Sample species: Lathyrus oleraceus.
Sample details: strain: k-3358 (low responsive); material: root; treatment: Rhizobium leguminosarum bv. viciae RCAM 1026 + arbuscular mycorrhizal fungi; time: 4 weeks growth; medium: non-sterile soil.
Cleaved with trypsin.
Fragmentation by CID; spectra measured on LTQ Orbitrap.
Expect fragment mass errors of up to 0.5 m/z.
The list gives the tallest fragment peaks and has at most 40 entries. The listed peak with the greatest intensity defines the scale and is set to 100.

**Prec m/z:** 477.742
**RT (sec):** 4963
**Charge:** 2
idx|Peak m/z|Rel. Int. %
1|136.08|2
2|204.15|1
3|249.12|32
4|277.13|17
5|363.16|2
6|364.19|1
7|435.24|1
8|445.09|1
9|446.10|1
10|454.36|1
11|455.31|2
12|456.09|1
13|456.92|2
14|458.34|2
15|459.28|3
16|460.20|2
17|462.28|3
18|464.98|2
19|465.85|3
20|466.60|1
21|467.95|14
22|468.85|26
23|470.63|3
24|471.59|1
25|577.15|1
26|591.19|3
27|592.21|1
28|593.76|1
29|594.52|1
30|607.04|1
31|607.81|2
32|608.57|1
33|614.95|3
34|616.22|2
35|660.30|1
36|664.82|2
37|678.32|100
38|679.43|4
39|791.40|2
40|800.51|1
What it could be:
#1 YISDLSEK 0.99
Molecular formula: C42H67N9O16
Calculated mass: 953.4706 Da
Intensity explained: 71%
Bonds covered: 2 of 7
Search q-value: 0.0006
Protein: Probable 6-phosphogluconolactonase (KIW84_061097, A0A9D4W1G7)
Location: 91-98
Taxon: Pisum sativum
Residues the ladder does not order: Y1-I2, D4-K8
Identified fragments: y5 591.19, y6 678.32, b2 277.13, y4-NH3 459.28, a2 249.12, precursor-H2O^2 468.85